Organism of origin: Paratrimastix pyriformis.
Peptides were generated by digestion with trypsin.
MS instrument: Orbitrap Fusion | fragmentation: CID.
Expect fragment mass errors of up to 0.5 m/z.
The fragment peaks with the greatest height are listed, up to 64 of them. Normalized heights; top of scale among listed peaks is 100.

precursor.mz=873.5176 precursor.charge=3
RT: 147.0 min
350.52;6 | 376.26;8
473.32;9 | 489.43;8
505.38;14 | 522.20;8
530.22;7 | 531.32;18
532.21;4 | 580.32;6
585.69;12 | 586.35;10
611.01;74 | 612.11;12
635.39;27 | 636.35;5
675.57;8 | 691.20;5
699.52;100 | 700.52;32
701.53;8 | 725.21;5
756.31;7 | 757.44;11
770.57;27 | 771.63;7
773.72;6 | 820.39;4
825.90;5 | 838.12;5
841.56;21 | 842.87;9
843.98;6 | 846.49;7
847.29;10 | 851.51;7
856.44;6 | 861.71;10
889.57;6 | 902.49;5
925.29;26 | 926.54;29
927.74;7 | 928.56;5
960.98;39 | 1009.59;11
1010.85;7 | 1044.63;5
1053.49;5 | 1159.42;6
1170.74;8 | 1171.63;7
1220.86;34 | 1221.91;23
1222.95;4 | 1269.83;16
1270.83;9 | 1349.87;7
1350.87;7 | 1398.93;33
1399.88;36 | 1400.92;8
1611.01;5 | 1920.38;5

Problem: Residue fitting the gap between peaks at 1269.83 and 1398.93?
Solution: Gap: 129.10 | Match: glutamate (E) | Residue mass: 129.04

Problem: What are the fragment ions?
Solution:
| m/z | ion |
|---|---|
| 699.52 | y4 |
| 611.01 | y10(2+) |
| 960.98 | b17(2+) |
| 1399.88 | b11 iso1 |
| 1220.86 | y10 |
| 1398.93 | b11 |
| 700.52 | y4 iso1 |
| 926.54 | b7 |
| 770.57 | y5 |
| 635.39 | b10(2+) |
| 925.29 | b16(2+) |
| 1221.91 | y10 iso1 |
| 841.56 | y6 |
| 531.32 | b3 |
| 1269.83 | b10 |
| 505.38 | y8(2+) |
| 1009.59 | y8 |
| 847.29 | y14(2+) |
| 1270.83 | b10 iso1 |
| 376.26 | y1 |
| 1170.74 | b9 |
| 489.43 | y2 |
| 675.57 | y11(2+) |
| 771.63 | y5 iso1 |
| 1171.63 | b9 iso1 |
| 927.74 | b7 iso1 |
| 1349.87 | y11 |
| 1350.87 | y11 iso1 |
| 851.51 | b6-18 |
| 889.57 | b15(2+) |
| 350.52 | y4(2+) |
| 838.12 | y14-18(2+) |
| 725.21 | y12(2+) |
| 1044.63 | y18(2+) |
| 532.21 | b3 iso1 |

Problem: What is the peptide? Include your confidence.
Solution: (+229.16)-LSTPQLGPFVEPNPAAAPILK(+229.16) (prob. 0.99)